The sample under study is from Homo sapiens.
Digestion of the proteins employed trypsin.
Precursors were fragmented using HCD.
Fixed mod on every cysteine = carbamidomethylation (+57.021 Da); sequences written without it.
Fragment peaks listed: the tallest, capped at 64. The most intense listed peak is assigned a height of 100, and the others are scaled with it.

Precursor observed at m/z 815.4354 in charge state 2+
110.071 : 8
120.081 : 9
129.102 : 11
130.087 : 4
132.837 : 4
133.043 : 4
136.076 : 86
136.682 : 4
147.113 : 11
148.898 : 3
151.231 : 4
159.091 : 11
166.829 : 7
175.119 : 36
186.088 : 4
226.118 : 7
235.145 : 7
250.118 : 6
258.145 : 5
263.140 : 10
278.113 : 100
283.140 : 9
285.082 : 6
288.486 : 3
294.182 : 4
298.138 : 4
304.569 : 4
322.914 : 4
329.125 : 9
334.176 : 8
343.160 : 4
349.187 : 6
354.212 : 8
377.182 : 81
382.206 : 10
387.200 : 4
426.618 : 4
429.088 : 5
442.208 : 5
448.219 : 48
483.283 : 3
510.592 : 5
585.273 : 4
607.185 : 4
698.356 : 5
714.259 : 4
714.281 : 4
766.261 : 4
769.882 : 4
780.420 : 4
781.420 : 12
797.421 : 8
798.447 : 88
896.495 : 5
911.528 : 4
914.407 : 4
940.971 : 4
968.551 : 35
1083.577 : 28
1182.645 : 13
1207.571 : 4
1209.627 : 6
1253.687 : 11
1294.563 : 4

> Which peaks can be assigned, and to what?
136.076: imm Y | 175.119: y1 | 186.088: int. QG | 226.118: int. PQ | 235.145: int. YV-CO | 250.118: a2 | 263.140: int. YV | 278.113: b2 | 283.140: int. PQG | 334.176: int. YVA | 343.160: int. AVDG | 349.187: a3 | 377.182: b3 | 382.206: int. PQGV | 448.219: b4 | 781.420: y7-NH3 | 798.447: y7 | 911.528: y8 | 968.551: y9 | 1083.577: y10 | 1182.645: y11 | 1253.687: y12

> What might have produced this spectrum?
1) (+43.01)-AYVAVDGIPQGVLER (0.99)

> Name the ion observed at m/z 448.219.
The identity of the m/z 448.219 peak is b4: the first 4 residues (AYVA), charge 1+.

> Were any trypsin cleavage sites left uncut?
None present.

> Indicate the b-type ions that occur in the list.
b2, b3 and b4.